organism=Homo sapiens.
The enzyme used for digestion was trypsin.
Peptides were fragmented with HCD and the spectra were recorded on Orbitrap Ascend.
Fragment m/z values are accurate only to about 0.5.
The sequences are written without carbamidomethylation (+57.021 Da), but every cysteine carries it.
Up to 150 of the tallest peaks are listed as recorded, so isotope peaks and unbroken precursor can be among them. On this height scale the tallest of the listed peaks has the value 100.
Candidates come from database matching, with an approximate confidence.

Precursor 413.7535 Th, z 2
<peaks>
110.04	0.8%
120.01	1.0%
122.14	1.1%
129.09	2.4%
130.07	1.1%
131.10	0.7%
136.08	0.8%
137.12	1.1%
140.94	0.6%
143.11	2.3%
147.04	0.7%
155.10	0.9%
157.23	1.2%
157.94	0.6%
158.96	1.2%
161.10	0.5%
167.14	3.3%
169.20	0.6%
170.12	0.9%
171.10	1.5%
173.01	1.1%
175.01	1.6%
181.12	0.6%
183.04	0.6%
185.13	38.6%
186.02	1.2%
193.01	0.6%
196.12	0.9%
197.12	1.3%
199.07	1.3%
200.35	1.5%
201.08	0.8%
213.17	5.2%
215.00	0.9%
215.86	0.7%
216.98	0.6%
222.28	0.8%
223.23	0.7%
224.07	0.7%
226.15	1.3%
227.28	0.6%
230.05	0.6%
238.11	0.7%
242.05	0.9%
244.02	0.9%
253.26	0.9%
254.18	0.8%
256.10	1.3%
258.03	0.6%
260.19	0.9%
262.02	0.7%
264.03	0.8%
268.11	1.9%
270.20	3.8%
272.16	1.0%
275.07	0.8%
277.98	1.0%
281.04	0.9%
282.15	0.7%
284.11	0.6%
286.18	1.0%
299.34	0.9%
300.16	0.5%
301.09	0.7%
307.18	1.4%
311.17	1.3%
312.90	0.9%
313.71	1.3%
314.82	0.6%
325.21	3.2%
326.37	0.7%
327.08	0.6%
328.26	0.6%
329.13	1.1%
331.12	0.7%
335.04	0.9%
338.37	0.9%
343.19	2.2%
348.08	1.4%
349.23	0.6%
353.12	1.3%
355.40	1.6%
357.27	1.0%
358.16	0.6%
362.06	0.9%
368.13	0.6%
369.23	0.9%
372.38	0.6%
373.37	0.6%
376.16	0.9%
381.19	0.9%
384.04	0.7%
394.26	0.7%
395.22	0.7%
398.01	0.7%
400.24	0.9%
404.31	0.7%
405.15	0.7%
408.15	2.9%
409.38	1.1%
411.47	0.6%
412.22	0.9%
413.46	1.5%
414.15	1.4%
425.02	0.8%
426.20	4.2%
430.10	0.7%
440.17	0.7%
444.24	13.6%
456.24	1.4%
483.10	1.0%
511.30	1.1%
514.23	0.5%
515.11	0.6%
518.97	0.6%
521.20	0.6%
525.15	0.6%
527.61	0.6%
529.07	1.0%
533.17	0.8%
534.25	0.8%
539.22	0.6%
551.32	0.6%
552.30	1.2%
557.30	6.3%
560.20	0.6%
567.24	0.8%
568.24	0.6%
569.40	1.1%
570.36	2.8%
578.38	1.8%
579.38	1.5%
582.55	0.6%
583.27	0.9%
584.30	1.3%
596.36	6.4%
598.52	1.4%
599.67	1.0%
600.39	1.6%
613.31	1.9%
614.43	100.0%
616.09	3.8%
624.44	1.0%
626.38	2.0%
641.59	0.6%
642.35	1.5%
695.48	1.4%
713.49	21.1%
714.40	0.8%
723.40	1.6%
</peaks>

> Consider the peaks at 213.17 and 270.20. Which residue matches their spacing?
The spacing of 57.03 matches glycine (G), whose residue mass is 57.02.

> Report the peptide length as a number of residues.
8 residues long.

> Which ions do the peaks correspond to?
343.19  y3+
444.24  y4+
557.30  y5+
614.43  y6+
713.49  y7+
213.17  b2+
270.20  b3+
167.14  y1-H2O+
325.21  y3-H2O+
426.20  y4-H2O+
596.36  y6-H2O+
185.13  y1+ or a2+
714.40  y7+ 13C

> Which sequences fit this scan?
LVGLTGTR(+10.01), 99%

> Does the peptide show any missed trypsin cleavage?
Missed sites: 0.

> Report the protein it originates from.
Protein SCO1 homolog, mitochondrial (SCO1, O75880), residues 224 to 231.

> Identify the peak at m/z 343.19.
The peak at m/z 343.19 belongs to y3+, i.e. the last 3 residues (GTR), charge 1+.

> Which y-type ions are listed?
y3, y4, y5, y6 and y7.